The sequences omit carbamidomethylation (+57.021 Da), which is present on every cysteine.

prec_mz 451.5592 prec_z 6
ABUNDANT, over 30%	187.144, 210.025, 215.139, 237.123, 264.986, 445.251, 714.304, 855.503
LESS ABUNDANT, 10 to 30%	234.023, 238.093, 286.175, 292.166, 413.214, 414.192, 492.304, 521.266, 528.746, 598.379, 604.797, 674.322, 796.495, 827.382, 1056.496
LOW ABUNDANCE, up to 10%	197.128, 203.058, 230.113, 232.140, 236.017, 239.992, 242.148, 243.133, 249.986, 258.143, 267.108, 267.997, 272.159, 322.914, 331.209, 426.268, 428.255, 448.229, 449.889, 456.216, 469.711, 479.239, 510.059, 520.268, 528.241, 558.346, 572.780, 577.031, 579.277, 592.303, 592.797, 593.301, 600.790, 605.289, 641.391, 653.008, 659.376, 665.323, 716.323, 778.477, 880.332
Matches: {"SALQHEKEGYTIYKTQLGEDHEK": "90%"}
Modifications: none | Calculated mass: 2703.3140 Da | Precursor error: -0.9 ppm | Share of listed intensity explained: 21%
Peak labels: {"y2-H2O": 258.143, "b3": 272.159, "y3": 413.214, "y7++": 414.192, "y11+++": 449.889, "y8-NH3++": 469.711, "y13+++": 521.266, "y4": 528.241, "y9++": 528.746, "y10++": 592.797, "y10++ isotope": 593.301, "y11-H2O++": 665.323, "y11++": 674.322, "y6": 714.304, "y7": 827.382, "y9": 1056.496}

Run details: The study covers Homo sapiens and Mus musculus. Proteins were proteolysed with trypsin. Measured on Q Exactive.